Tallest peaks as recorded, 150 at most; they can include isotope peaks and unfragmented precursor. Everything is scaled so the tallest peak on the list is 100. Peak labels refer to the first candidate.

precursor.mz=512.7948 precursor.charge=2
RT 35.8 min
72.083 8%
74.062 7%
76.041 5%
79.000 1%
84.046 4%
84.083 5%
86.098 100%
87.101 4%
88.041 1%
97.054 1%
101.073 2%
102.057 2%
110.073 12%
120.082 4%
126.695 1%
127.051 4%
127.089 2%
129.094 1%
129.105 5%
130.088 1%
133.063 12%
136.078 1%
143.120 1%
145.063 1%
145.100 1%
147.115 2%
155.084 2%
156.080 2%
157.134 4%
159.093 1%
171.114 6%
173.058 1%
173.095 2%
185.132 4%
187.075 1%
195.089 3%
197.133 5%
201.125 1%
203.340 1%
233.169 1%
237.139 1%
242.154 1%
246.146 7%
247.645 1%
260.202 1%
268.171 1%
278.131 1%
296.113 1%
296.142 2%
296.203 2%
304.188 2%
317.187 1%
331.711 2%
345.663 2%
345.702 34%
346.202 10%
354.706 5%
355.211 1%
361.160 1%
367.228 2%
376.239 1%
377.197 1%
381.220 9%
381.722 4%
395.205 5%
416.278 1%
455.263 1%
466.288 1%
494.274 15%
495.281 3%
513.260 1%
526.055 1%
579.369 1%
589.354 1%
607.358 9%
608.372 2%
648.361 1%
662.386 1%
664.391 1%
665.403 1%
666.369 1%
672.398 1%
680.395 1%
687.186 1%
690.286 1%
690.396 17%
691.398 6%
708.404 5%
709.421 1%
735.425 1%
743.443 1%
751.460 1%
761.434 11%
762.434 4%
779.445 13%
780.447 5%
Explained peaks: 76.041 y1 | 133.063 y2 | 246.146 y3 | 317.187 y4 | 195.089 b2 | 395.205 b4 | 494.274 b5 | 607.358 b6 | 708.404 b7 | 354.706 b7++ | 779.445 b8 | 377.197 b4-H2O | 589.354 b6-H2O | 690.396 b7-H2O | 345.702 b7-H2O++ | 761.434 b8-H2O | 381.220 b8-H2O++ | 143.120 internal-LG-CO | 171.114 internal-LG | 173.095 internal-TA | 201.125 internal-TV | 72.083 Imm-V | 86.098 Imm-L/I | 110.073 Imm-H | 87.101 Imm-L/I isotope | 346.202 b7-H2O++ isotope | 355.211 b7++ isotope | 381.722 b8-H2O++ isotope | 495.281 b5 isotope | 691.398 b7-H2O isotope | 762.434 b8-H2O isotope | 780.447 b8 isotope
Rank 1: HGTVVLTALGG
Certainty: firm
Chemical formula: C45H77N13O14 | Calculated monoisotopic mass: 1023.5713 Da | Bond coverage: 8 of 10 | From protein: Myoglobin (MB, P68082) | Peptide ends: one end was not made by the enzyme | Order not fixed by the main ion series: H1-G2, T3-V4

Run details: The analysed material came from Bos taurus. Sample conditions: material: purified myoglobin; treatment: UiO-66 hydrolysis. Digestion: trypsin. Recorded on Q Exactive HF.